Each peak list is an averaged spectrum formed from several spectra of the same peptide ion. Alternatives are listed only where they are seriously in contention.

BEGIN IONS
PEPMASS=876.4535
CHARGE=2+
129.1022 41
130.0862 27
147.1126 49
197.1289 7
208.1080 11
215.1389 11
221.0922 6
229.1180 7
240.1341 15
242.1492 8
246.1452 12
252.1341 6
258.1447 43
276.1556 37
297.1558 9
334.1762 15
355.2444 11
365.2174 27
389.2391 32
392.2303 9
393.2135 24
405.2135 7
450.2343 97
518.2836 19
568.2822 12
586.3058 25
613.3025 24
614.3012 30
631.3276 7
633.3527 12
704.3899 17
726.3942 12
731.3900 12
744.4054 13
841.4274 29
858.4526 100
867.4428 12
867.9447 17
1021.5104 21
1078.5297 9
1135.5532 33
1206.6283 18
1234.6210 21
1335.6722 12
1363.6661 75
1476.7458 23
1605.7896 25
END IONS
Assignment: RVVFMASTEGGVEIEK, almost certain, 99%
Modified residues: none
Elemental formula: C76H126N20O25S
Matched intensity: 54%
Bonds covered: 10 of 15
Taxon: Escherichia coli
Residues the ladder does not order: R1-V3, F4-M5, S7-E9
Interpreted peaks:
147.1126: y1
276.1556: y2
389.2391: y3
518.2836: y4
731.3900: y7
355.2444: b3
633.3527: b5
704.3899: b6
1021.5104: b9
1078.5297: b10
1135.5532: b11
568.2822: b11^2
1234.6210: b12
1363.6661: b13
1476.7458: b14
1605.7896: b15
129.1022: y1-H2O
130.0862: y1-NH3
258.1447: y2-H2O
1206.6283: a12
1335.6722: a13
867.4428: precursor-H2O^2
867.9447: precursor-NH3^2
229.1180: internal VE

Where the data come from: Species: Escherichia coli. Dissociation method: HCD.